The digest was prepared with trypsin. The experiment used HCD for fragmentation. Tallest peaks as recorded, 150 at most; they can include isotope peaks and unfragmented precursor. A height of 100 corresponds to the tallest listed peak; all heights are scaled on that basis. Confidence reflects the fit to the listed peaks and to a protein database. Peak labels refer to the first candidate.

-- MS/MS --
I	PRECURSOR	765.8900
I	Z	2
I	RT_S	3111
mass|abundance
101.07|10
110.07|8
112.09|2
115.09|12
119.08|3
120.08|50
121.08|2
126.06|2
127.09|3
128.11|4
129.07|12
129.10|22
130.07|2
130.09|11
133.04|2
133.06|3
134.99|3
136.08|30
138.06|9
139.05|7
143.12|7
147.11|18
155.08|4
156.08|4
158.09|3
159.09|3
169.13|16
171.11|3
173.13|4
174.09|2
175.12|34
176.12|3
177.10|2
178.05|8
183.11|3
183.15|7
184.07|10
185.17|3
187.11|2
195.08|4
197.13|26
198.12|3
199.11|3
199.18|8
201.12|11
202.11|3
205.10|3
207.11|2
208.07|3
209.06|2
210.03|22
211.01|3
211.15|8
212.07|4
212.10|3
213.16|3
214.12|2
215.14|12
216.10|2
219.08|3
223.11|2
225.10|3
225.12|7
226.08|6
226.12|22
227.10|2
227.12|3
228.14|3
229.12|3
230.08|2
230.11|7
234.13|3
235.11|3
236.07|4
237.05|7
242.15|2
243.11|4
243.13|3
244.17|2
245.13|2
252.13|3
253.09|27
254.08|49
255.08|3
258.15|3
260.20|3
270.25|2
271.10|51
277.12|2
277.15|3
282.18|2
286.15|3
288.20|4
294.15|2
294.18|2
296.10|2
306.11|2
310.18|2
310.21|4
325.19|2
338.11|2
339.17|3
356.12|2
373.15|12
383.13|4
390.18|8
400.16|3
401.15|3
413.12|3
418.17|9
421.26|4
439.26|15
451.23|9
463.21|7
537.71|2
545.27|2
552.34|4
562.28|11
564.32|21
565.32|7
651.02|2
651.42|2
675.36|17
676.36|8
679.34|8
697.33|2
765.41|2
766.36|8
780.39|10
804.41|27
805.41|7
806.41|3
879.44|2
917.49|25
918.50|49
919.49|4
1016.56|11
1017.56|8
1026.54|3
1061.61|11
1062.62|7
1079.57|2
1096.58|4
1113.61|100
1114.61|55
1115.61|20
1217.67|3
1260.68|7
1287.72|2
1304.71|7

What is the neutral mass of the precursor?
The m/z less the proton mass (1.00728), all multiplied by 2, is 1529.765 Da.

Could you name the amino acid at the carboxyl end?
R, arginine.

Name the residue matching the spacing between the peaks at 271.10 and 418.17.
Observed 147.07, residue mass 147.07, matched to phenylalanine (F).

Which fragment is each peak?
175.12  y1
463.21  y3
562.28  y4
675.36  y5
804.41  y6
917.49  y7
1016.56  y8
1113.61  y9
1260.68  y10
271.10  b2
418.17  b3
158.09  y1-NH3
1096.58  y9-NH3
253.09  b2-H2O
254.08  b2-NH3
400.16  b3-H2O
401.15  b3-NH3
129.07  a1
243.11  a2
390.18  a3
169.13  internal PV-CO
185.17  internal VI-CO
197.13  internal PV
213.16  internal VI
215.14  internal IE-CO
225.12  internal IE-H2O
228.14  internal VQ
243.13  internal IE
245.13  internal FP
310.21  internal PVI
439.26  internal PVIE
552.34  internal PVIEI
101.07  imm(Q)
112.09  imm(R-NH3)
120.08  imm(F)
133.04  imm(C(cam))
121.08  imm(F) iso1
176.12  y1 iso1
255.08  b2-NH3 iso1
676.36  y5 iso1
805.41  y6 iso1
806.41  y6 iso2
1017.56  y8 iso1
1114.61  y9 iso1
1115.61  y9 iso2

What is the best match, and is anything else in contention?
* [+42.0106]-NNFPVIEIVQC[+57.0215]R (99%)

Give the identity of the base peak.
You are looking at y9 at m/z 1113.61, which corresponds to the last 9 residues (PVIEIVQCR), charge 1+.

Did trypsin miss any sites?
Count: 0.

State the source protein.
Prostate and testis expressed protein 1 (PATE1, Q8WXA2), residues 38 to 49.